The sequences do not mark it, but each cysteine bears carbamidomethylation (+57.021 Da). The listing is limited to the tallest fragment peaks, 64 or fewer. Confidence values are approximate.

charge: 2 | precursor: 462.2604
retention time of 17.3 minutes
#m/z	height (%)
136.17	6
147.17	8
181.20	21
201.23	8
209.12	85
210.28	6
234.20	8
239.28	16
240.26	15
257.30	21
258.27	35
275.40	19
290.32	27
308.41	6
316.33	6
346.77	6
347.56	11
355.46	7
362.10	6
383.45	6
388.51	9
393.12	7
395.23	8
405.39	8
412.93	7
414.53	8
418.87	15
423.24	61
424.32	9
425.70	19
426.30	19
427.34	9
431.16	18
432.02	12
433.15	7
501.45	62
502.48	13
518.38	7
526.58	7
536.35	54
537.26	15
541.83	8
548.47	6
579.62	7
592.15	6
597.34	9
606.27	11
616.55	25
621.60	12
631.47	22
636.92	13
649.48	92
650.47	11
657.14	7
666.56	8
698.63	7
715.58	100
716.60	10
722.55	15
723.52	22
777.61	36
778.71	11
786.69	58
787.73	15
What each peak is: y1 147.17 | a2 181.20 | b2 209.12 | y2-H2O 257.30 | y2-NH3 258.27 | y2 275.40 | b3-H2O 290.32 | b3 308.41 | y3 388.51 | b4-H2O 405.39 | b4 423.24 | b4 isotope 424.32 | y4 501.45 | y4 isotope 502.48 | b5-H2O 518.38 | b5 536.35 | b5 isotope 537.26 | y5 616.55 | b6-H2O 631.47 | b6 649.48 | b6 isotope 650.47 | y6-NH3 698.63 | y6 715.58 | y6 isotope 716.60 | b7 777.61 | b7 isotope 778.71 | y7 786.69 | y7 isotope 787.73
Candidate: HAVDLIQK
Chance of being right: 90%
Modified residues: none
Calculated mass: 922.5236 Da
Cleavages seen: 7 of 7
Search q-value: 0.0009
Precursor neutral mass: 922.506 Da
Order not shown by the fragments: none

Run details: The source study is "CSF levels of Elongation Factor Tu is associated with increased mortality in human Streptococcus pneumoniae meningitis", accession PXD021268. The sample was obtained from Homo sapiens. Experimental condition: material: cerebrospinal fluid; clinical group: pneumococcal meningitis; time: hospital admission, before antibiotics. Protease used: trypsin. How were the spectra acquired? On LTQ Orbitrap, using CID. Expect fragment mass errors of up to 0.5 m/z.